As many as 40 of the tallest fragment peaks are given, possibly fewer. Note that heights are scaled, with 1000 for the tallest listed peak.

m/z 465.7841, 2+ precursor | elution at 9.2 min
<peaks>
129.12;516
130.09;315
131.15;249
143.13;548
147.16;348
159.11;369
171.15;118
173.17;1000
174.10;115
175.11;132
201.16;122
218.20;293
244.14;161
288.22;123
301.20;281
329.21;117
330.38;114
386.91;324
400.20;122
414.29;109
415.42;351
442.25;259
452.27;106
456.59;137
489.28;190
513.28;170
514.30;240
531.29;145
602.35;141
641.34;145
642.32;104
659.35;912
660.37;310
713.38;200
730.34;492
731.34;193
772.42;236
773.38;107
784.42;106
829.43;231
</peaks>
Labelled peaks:
y1	147.16
y2	218.20
y7	730.34
b2	201.16
b3	288.22
b7	713.38
b8	784.42
y1-H2O	129.12
a2	173.17
precursor-H2O²⁺	456.59
y7 13C	731.34
Peptide: EASKLIAAK, probability 98%
Mods: none
Molecular formula: C41H75N11O13
Theoretical neutral mass: 929.5546 Da
Error: -1.0 ppm
Share of listed intensity explained: 34%
Bond coverage: 4 of 8
Taxon: Escherichia coli
Neutral mass: 929.554 Da
Order not shown by the fragments: E1-A2, K4-A7

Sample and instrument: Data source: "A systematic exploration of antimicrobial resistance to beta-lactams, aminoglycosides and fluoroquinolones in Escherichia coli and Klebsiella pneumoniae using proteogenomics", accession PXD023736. The sample was prepared from Escherichia coli. Sample conditions: material: cell pellet; medium: Mueller-Hinton II broth; time: overnight culture. Digestion of the proteins employed trypsin. How were the spectra acquired? On Orbitrap Fusion Lumos, using HCD. The fragment scans are low resolution (about ±0.5 m/z).